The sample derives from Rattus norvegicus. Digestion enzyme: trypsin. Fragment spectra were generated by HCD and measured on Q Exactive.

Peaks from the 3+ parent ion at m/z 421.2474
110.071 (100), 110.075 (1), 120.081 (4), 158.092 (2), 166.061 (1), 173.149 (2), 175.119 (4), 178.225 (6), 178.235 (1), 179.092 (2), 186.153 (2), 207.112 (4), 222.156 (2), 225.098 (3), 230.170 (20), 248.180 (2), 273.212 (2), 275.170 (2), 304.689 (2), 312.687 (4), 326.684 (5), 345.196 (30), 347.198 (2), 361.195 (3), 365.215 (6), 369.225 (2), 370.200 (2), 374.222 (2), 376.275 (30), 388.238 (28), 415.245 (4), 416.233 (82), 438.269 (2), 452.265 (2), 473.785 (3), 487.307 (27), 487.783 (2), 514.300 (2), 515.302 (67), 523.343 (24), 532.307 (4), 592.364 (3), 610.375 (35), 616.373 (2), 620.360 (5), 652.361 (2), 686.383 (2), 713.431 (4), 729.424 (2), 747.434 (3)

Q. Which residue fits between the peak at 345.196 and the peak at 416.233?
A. The separation is 71.037, consistent with alanine (A) at residue mass 71.037.

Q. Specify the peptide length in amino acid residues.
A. A total of 7 residues.

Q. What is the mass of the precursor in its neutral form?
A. Neutral mass: 1260.720 Da; formula: (m/z − 1.00728) × 3.

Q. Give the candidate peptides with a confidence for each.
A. [+229.1629]-DAVHSFK[+229.1629]
Reliability: high

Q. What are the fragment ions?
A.
Imm-H	110.071
Imm-F	120.081
internal HS	225.098
whole tag	230.170
b4++	326.684
b1+	345.196
b5-H2O++	361.195
y4-H2O++	365.215
b5++	370.200
y4++	374.222
y1+	376.275
a2+	388.238
precursor-H2O+++	415.245
b2+	416.233
a3+	487.307
b3+	515.302
y2+	523.343
y3-H2O+	592.364
y3+	610.375
b4+	652.361
y4-H2O+	729.424
y4+	747.434